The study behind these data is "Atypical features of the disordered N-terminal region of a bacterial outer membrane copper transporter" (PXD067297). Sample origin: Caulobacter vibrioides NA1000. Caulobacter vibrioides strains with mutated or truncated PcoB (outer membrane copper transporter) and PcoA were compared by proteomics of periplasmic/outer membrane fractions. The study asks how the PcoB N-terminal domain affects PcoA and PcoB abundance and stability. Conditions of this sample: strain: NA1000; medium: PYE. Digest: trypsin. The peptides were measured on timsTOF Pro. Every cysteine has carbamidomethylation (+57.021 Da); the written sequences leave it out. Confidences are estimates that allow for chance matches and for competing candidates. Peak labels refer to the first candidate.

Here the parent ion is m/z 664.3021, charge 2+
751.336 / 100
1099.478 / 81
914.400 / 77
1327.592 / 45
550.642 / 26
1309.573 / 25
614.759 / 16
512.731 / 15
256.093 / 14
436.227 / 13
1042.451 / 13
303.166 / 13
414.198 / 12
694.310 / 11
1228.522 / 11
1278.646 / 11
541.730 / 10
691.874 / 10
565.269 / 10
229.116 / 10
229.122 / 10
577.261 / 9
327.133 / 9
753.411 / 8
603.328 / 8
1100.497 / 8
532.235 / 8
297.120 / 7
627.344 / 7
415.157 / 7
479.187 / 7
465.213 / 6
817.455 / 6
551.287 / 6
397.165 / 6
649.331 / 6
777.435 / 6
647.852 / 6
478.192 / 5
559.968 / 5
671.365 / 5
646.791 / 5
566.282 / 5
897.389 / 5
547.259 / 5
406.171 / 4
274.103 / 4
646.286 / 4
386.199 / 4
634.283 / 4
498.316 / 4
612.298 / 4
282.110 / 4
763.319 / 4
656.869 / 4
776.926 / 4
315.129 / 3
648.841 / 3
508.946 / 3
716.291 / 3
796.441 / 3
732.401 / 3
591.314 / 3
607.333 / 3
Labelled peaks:
ion	m/z
b2	229.116
int(EGQ-18)	297.120
int(EGQ)	315.129
a4	386.199
b4-17	397.165
int(GQYG)	406.171
b4	414.198
y3	436.227
int(EGQY)	478.192
y8-18^2	512.731
y9-17^2	541.730
y4-18	547.259
y4	565.269
b5	577.261
y10^2	614.759
b6	634.283
y5	694.310
y6	751.336
b7	763.319
y7-17	897.389
y7	914.400
y8	1042.451
y9	1099.478
y10	1228.522
parent	1327.592
Rank 1: VEGQYGEENFR
ID confidence: 0.99
Modifications: none
Elemental formula: C57H82N16O21
Theoretical neutral mass: 1326.5840 Da
Bonds covered: 8 of 10
Protein match: TonB-dependent receptor (CCNA_00210, A0A0H3C4Q2)
Protein positions: 178-188
Specificity: one end was not made by the enzyme